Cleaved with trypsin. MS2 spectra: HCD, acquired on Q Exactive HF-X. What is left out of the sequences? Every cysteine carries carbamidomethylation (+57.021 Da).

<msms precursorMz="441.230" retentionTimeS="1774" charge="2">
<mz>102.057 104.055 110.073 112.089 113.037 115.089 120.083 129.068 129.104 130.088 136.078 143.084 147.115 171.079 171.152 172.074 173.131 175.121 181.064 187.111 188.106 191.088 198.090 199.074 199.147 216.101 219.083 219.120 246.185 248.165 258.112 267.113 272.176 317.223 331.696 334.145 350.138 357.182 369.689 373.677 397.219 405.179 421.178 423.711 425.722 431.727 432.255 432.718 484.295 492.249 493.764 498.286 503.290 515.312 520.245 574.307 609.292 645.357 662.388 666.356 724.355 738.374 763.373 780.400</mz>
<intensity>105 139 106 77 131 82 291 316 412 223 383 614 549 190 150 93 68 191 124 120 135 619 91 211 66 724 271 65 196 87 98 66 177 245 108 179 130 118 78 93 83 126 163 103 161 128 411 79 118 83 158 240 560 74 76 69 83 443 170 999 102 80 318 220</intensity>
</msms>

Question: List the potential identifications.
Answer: TNYADAVK (almost certain)

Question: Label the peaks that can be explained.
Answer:
- 666.356: y(6)
- 216.101: b(2)
- 503.290: y(5)
- 147.115: y(1)
- 129.104: y(1)-H2O
- 432.255: y(4)
- 136.078: Y immonium
- 763.373: y(7)-NH3
- 317.223: y(3)
- 130.088: y(1)-NH3
- 780.400: y(7)
- 199.074: b(2)-NH3
- 246.185: y(2)
- 421.178: int(YADA)
- 188.106: a(2)
- 350.138: int(YAD)
- 357.182: int(ADAV)
- 258.112: int(ADA)
- 198.090: b(2)-H2O
- 432.718: precursor-NH3++

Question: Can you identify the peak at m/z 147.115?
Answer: The peak at m/z 147.115 comes from y(1), that is, the last residue (K), charge 1+.